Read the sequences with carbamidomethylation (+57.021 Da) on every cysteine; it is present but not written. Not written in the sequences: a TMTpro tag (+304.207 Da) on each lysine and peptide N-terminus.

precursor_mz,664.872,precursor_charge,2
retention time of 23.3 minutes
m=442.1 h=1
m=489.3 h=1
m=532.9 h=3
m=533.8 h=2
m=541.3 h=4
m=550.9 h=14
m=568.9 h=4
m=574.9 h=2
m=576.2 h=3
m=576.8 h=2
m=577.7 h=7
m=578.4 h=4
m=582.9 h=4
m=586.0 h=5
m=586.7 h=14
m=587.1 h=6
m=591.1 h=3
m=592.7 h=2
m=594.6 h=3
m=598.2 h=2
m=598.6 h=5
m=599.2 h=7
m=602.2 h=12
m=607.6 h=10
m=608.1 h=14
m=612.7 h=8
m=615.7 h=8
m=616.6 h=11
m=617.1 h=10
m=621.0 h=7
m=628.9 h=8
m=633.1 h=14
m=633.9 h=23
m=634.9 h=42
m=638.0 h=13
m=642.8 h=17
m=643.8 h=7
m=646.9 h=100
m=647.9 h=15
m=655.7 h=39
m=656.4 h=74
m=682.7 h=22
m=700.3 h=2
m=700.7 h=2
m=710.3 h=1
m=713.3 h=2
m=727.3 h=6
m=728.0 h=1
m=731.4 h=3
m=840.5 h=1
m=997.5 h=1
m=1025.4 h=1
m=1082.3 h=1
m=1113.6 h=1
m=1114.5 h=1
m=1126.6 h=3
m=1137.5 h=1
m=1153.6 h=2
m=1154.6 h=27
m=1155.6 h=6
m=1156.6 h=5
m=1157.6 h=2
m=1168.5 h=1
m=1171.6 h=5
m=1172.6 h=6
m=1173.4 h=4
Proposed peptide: HREINAER, 99%
Intensity explained: 15% | Bond coverage: 4 of 7 | Protein's organism: Streptomyces formicae | Order taken from the database: H1-R2, N5-E7
Interpreted peaks: precursor-H2O++ (655.7), b7 (1154.6), y5 (602.2), b7 M+1 (1155.6), b3 (727.3), y6 (731.4), b2 (598.2), b4 (840.5)

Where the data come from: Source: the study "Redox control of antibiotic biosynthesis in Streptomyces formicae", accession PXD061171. Sampled organism(s): Streptomyces formicae. The sample: material: whole-cell biomass; medium: SFM agar; time: 5 days growth. Enzyme used for proteolysis: trypsin. Tandem mass spectra were obtained on Orbitrap Eclipse by means of CID fragmentation. MS2 resolution: low (0.5 m/z tolerance).